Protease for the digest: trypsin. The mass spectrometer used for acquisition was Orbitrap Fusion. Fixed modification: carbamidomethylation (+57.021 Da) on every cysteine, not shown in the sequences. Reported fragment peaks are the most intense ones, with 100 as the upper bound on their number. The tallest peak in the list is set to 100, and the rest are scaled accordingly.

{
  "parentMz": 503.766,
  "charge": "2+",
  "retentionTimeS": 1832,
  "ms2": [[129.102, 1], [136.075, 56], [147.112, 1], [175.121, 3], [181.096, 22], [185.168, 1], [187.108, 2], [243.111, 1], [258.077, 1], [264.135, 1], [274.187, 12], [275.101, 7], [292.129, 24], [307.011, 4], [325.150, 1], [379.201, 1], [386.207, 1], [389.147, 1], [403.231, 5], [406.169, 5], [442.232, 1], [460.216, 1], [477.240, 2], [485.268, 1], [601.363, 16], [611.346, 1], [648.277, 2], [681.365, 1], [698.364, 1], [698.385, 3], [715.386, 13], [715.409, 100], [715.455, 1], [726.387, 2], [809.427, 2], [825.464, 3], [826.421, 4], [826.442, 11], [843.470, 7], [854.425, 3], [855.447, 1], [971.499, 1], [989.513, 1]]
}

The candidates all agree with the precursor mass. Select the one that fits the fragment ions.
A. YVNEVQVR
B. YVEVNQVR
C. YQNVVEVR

Result: C, YQNVVEVR. Matched b and y ion counts: 3 for A, 3 for B and 8 for C.

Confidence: 99%
Ion assignments: y1+ +R (175.121), y2+ +V (274.187), y3+ +E (403.231), y5+ +VV (601.363), y6+ +N (715.409), y7+ +Q (843.470), b2+ +YQ (292.129), b3+ +N (406.169), y3-NH3+ (386.207), y4-NH3+ (485.268), y6-NH3+ (698.385), y7-H2O+ (825.464), y7-NH3+ (826.442), b2-NH3+ (275.101), b3-NH3+ (389.147), a2+ (264.135), int(QN) (243.111), int(NVVE) (442.232), immonium Y (136.075)